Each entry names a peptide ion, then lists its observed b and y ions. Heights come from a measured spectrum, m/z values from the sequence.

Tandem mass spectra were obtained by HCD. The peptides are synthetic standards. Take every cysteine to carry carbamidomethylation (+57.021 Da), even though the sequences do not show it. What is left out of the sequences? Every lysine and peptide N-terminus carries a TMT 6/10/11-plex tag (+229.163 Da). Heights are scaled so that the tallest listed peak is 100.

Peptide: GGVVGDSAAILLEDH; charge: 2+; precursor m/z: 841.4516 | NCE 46
156.077	100	y1
271.104	30	y2
287.192	7	b1
344.213	26	b2
400.146	5	y3
443.282	59	b3
513.230	3	y4
542.350	42	b4
599.371	14	b5
714.398	65	b6
801.430	36	b7
872.468	38	b8
943.505	35	b9
1056.589	4	b10

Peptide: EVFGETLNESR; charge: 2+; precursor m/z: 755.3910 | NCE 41
175.119	47	y1
262.151	65	y2
359.213	100	b1
391.194	6	y3
458.281	42	b2
505.237	8	y4
605.350	27	b3
618.321	7	y5
662.371	27	b4
719.368	19	y6
791.414	47	b5
892.461	28	b6
905.432	12	y8
1005.545	4	b7
1052.501	15	y9
1119.588	3	b8
1151.569	14	y10

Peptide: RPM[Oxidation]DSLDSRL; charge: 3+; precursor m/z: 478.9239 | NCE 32
132.102	3	y1
193.639	3	b1^2+
288.203	1	y2
373.197	12	b4^2+
375.235	100	y3
386.271	3	b1
416.713	2	b5^2+
490.262	20	y4
530.768	64	b7^2+
574.284	4	b8^2+
603.346	9	y5
690.378	12	y6
805.405	4	y7

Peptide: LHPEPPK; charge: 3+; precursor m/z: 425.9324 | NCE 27
237.168	5	y2^2+
240.660	3	b2^2+
285.694	100	y3^2+
289.187	3	b3^2+
343.254	7	b1
353.708	32	b4^2+
376.276	13	y1
398.742	5	y5^2+
402.234	5	b5^2+
473.328	25	y2
480.313	43	b2
570.381	34	y3
706.409	23	b4

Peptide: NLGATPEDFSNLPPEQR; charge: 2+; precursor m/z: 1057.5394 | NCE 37
175.119	26	y1
303.178	53	y2
344.213	100	b1
432.220	3	y3
457.297	45	b2
514.319	48	b3
529.273	13	y4
585.356	66	b4
626.326	95	y5
686.403	72	b5
739.410	15	y6
853.453	8	y7
912.499	8	b7
940.485	11	y8
1027.526	27	b8
1087.553	59	y9
1174.594	4	b9
1202.580	8	y10
1261.626	3	b10
1331.623	4	y11
1375.669	11	b11
1428.675	25	y12
1488.753	6	b12
1529.723	4	y13
1657.782	4	y15

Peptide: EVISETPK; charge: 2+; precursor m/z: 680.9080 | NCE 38
359.213	86	b1
376.276	20	y1
458.281	66	b2
473.328	100	y2
571.365	31	b3
574.376	21	y3
658.397	15	b4
703.419	7	y4
787.440	22	b5
790.451	22	y5
888.488	18	b6
903.535	12	y6
1002.603	6	y7

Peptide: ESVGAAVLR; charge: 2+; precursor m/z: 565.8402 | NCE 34
175.119	100	y1
288.203	9	y2
359.213	28	b1
446.245	14	b2
545.313	14	b3
586.367	17	y6
602.335	10	b4
673.372	36	b5
685.436	14	y7
744.409	76	b6
772.468	40	y8
843.477	67	b7
956.561	24	b8

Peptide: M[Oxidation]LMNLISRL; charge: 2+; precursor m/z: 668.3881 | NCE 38
132.102	9	y1
288.203	20	y2
375.235	33	y3
377.206	56	b1
488.319	26	y4
490.290	28	b2
602.841	39	b8^2+
621.330	19	b3
715.446	46	y6
735.373	80	b4
846.487	89	y7
848.457	78	b5
959.571	100	y8
961.541	22	b6